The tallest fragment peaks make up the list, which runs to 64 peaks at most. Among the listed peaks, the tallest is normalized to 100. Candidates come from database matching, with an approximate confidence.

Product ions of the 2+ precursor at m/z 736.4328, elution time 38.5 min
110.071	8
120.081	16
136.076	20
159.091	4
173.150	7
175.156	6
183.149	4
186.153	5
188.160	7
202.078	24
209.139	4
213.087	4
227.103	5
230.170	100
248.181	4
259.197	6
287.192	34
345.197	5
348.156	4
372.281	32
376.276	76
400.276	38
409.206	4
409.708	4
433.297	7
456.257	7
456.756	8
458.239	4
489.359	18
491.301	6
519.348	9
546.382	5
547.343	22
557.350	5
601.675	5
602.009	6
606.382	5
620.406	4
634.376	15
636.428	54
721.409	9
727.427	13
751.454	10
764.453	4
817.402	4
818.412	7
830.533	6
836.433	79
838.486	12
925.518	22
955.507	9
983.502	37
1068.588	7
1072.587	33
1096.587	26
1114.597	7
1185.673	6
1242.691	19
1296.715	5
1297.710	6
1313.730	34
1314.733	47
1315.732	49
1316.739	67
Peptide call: [TMT6plex]-GIFSSDFIK[TMT6plex]
Certainty: almost certain
Mods: a TMT 6/10/11-plex tag on the N-terminus and a TMT 6/10/11-plex tag on K9 | Monoisotopic mass: 1470.8488 Da | Precursor mass error: +1.5 ppm | Matched intensity: 62% | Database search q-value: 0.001 | Precursor neutral mass: 1470.851 Da | Specificity: one end was not made by the enzyme | Residues whose order the peaks leave open: none
Ion assignments:
ion	m/z
intact tag	230.170
b6	836.433
y1	376.276
y3	636.428
b2	400.276
b7	983.502
b1	287.192
y7	1072.587
a2	372.281
b8	1096.587
b3	547.343
y6	925.518
y2	489.359
imm F	120.081
b4	634.376
parent-H2O^2+	727.427
y5	838.486
y4	751.454
a3	519.348
a7	955.507
b5	721.409
a8	1068.588
y8	1185.673
a1	259.197
a4	606.382

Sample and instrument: The specimen is from Chryseobacterium sp. P567. Digestion enzyme: trypsin. Run on Orbitrap Exploris 480, fragmented with HCD.